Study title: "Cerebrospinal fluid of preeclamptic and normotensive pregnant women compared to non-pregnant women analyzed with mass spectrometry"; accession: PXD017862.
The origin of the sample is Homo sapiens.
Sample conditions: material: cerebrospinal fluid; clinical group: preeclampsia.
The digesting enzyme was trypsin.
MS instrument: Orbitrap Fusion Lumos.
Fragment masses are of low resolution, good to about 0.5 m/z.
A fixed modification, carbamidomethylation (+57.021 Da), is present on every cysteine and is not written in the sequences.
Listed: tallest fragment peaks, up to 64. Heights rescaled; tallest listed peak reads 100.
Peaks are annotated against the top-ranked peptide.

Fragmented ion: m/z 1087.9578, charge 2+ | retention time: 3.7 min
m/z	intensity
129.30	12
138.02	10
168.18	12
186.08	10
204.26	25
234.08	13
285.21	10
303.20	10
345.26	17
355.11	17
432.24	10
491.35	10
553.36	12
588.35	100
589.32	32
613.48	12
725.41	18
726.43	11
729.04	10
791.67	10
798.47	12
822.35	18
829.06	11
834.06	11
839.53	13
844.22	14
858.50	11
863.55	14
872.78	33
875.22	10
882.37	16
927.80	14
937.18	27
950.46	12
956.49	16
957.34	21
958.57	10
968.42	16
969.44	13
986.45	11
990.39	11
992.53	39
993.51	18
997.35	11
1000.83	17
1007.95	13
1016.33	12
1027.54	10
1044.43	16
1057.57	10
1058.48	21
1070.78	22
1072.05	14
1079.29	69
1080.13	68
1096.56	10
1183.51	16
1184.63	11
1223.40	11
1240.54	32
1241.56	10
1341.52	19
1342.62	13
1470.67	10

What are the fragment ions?
  234.08 y2 +SK
  491.35 y4 +QE
  588.35 y5 +P
  725.41 y6 +H
  839.53 y7 +N
  968.42 y8 +E
  1096.56 y9 +Q
  1183.51 y10 +S
  1240.54 y11 +G
  1341.52 y12 +T
  1470.67 y13 +E
  829.06 y15(2+) +GE
  872.78 y16(2+) +S
  937.18 y17(2+) +E
  1000.83 y18(2+) +Q
  1044.43 y19(2+) +S
  303.20 b3 +SSQ
  432.24 b4 +E
  992.53 b10
  822.35 y7-17
  950.46 y8-18
  285.21 b3-18
  834.06 b8 or b16-18(2+)
  589.32 y5 isotope
  993.51 b10 isotope
  1184.63 y10 isotope
  1241.56 y11 isotope
  1342.62 y12 isotope

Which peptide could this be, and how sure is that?
SSQESGEETGSQENHPQESK, 99%